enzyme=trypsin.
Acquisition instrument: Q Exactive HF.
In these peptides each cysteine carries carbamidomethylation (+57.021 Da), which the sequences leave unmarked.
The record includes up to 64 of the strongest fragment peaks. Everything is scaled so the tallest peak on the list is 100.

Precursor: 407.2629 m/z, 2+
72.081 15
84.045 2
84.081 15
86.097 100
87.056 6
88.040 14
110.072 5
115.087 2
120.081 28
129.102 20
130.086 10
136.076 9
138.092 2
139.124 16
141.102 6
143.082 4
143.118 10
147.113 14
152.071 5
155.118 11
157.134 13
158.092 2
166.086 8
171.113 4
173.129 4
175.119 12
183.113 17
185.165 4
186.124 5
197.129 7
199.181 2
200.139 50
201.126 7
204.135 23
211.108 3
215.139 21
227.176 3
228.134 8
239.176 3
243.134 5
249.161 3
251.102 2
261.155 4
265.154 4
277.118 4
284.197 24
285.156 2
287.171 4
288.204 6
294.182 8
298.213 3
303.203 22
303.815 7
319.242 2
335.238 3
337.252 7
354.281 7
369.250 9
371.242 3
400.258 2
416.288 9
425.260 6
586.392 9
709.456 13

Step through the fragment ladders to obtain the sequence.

The precursor m/z of 407.2629 at charge 2+ translates to a neutral mass of 812.511 Da.

The y series is read from the C-terminus and starts from water plus a proton (19.018):
y1 147.113: +128.095 = K
y2 204.135: +57.022 = G
y3 303.203: +99.068 = V
y4 416.288: +113.085 = L/I
y6 586.392: +170.104 = a gap that could be A + V, or G + L/I
From the final y ion to the whole peptide (MH+): 227.13 = a gap that could be A + R, or L/I + N, or Q + V

b ladder, read from the N-terminal end, beginning with a proton (1.007):
b2 228.134: +227.127 = a gap that could be A + R, or L/I + N, or Q + V
b3 285.156: +57.022 = G

Across the two ladders, b 285.156 to the complement of y 416.288: 113.08 = L/I

So far the sequence reads <227.127>GLLVGK, with masses in place of the unread parts. L is written for L/I.

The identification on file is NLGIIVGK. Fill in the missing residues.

The gap of 227.127 is NL, calculated 227.127.
Total: 812.512 Da calculated, 812.511 Da from the precursor.

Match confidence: 0.99
Explained peaks: 86.097 (immonium L/I), 200.139 (a2), 284.197 (internal LGI), 204.135 (y2), 303.203 (y3), 129.102 (y1-H2O), 72.081 (immonium V), 84.081 (immonium K-NH3), 147.113 (y1), 130.086 (y1-NH3), 143.118 (internal LG-CO), 416.288 (y4), 586.392 (y6), 228.134 (b2), 87.056 (a1), 186.124 (y2-H2O), 171.113 (internal LG), 227.176 (internal II), 211.108 (b2-NH3), 199.181 (internal II-CO), 285.156 (b3)